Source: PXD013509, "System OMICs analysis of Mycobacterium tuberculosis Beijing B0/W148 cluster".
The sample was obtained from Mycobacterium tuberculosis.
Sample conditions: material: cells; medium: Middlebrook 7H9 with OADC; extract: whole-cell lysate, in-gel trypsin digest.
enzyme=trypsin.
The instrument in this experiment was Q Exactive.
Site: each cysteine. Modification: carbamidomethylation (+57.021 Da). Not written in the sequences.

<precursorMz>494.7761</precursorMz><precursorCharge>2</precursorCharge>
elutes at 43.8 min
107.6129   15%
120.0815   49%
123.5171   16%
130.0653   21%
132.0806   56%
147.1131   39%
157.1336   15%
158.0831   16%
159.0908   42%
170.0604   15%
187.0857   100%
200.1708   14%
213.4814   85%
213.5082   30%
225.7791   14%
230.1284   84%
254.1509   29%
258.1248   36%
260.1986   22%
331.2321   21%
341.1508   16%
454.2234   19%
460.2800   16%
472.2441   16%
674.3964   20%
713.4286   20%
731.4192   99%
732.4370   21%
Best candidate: AWGTIEALK
Assignment confidence: 99%
Alternatives: none
Mods: none
Elemental formula: C46H73N11O13
Theoretical neutral mass: 987.5389 Da
Error: -1.3 ppm
Bond coverage: 6 of 8
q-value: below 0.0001
Source protein: Small ribosomal subunit protein bS1 (rpsA, P9WH43)
Location: 112-120
Species: Mycobacterium tuberculosis
Precursor neutral mass: 987.538 Da
Residues whose order the peaks leave open: A1-W2, T4-I5
Matched peaks:
107.6129   15% "?"
120.0815   49% "?"
123.5171   16% "?"
130.0653   21% "?"
132.0806   56% "?"
147.1131   39% "y1"
157.1336   15% "?"
158.0831   16% "?"
159.0908   42% "immonium W"
170.0604   15% "?"
187.0857   100% "?"
200.1708   14% "?"
213.4814   85% "?"
213.5082   30% "?"
225.7791   14% "?"
230.1284   84% "a2"
254.1509   29% "?"
258.1248   36% "b2"
260.1986   22% "y2"
331.2321   21% "y3"
341.1508   16% "?"
454.2234   19% "?"
460.2800   16% "y4"
472.2441   16% "?"
674.3964   20% "y6"
713.4286   20% "y7-H2O"
731.4192   99% "y7"
732.4370   21% "?"